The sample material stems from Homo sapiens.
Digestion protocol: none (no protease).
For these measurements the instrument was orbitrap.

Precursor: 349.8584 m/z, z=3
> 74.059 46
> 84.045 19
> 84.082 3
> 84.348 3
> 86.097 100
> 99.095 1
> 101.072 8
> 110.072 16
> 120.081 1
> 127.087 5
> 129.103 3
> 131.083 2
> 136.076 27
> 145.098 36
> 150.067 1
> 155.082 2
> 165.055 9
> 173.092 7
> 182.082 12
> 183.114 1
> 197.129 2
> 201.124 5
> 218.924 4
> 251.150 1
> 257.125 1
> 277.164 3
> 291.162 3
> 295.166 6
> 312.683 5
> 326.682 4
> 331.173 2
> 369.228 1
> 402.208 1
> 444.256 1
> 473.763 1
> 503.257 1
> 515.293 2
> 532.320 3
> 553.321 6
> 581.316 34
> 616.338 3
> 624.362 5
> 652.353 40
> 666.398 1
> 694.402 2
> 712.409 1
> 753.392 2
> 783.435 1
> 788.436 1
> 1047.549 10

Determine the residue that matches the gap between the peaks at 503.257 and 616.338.
A residue mass of 113.084, that of leucine or isoleucine (L/I), matches the observed gap of 113.081.

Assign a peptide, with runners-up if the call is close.
TASSRIHIY - 99%

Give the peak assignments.
74.059 [a1+]; 86.097 [immonium L/I]; 110.072 [immonium H]; 136.076 [immonium Y]; 145.098 [a2+]; 155.082 [b2-H2O+]; 173.092 [b2+]; 182.082 [y1+]; 251.150 [IH internal]; 295.166 [y2+]; 331.173 [SSR internal]; 402.208 [ASSR internal]; 444.256 [SSRI internal]; 473.763 [y8++]; 503.257 [b5+]; 616.338 [b6+]; 753.392 [b7+]; 788.436 [y6+]